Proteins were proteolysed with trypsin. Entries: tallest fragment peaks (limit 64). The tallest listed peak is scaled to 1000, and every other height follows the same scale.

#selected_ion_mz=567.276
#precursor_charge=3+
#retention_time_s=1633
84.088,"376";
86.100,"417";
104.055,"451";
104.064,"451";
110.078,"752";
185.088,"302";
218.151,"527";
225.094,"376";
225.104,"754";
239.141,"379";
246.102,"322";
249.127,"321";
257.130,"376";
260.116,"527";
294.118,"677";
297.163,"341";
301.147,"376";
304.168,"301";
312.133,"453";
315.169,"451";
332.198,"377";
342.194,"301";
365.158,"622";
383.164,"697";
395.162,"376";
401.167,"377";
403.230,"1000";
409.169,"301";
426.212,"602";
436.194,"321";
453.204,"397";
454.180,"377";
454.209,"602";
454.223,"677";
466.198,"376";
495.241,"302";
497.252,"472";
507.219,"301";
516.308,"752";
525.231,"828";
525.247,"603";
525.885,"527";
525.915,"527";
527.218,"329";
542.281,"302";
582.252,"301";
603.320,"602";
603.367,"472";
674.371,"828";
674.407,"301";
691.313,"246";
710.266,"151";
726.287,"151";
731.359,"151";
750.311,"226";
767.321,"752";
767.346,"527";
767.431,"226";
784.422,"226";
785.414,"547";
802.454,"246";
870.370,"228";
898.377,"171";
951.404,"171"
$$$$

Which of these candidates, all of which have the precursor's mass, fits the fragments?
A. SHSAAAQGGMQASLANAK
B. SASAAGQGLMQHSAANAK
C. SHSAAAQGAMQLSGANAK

Option A.

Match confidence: 0.99
Interpreted peaks: y2 = 218.151, y3 = 332.198, y4 = 403.230, y5 = 516.308, y7 = 674.371, y8 = 802.454, b2 = 225.094, b3 = 312.133, b4 = 383.164, b5 = 454.209, b6 = 525.247, b9 = 767.346, b10 = 898.377, y3-NH3 = 315.169, y8-H2O = 784.422, y8-NH3 = 785.414, b3-H2O = 294.118, b4-H2O = 365.158, b5-H2O = 436.194, b9-NH3 = 750.311, a5 = 426.212, a6 = 497.252, imm(M) = 104.055